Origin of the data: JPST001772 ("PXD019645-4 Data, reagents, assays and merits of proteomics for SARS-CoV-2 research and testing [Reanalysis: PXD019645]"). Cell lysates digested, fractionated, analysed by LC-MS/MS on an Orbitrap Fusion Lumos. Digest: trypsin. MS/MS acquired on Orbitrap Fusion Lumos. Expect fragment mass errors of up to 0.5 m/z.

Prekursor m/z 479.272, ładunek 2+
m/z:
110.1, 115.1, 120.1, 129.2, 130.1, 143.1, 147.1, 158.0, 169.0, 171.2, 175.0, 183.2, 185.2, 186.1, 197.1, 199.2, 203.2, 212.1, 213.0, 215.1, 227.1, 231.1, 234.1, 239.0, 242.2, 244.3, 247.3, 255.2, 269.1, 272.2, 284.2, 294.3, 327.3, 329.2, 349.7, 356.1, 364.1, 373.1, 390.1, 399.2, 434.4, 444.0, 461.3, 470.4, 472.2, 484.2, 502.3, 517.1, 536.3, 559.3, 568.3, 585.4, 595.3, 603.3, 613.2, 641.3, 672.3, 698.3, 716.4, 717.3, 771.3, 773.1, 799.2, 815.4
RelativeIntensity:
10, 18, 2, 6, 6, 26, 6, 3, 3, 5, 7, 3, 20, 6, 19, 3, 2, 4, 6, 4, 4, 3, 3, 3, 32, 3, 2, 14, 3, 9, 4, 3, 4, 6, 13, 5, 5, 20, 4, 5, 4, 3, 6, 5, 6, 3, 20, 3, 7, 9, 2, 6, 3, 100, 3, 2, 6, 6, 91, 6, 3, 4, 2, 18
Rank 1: AAVLTETPR, 0.99
Formula: C41H72N12O14 | Matched intensity: 62% | Backbone bonds with an ion: 7 of 8 | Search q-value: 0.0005 | Neutral mass: 956.529 Da
Fragment assignments:
a2+ 115.1
b2+ 143.1
y1+ 175.0
b3+ 242.2
y2-NH3+ 255.2
y2+ 272.2
y6-H2O++ 349.7
y3+ 373.1
y4-H2O+ 484.2
y4+ 502.3
y5+ 603.3
y6-H2O+ 698.3
y6+ 716.4
y6+ isotope 717.3
y7+ 815.4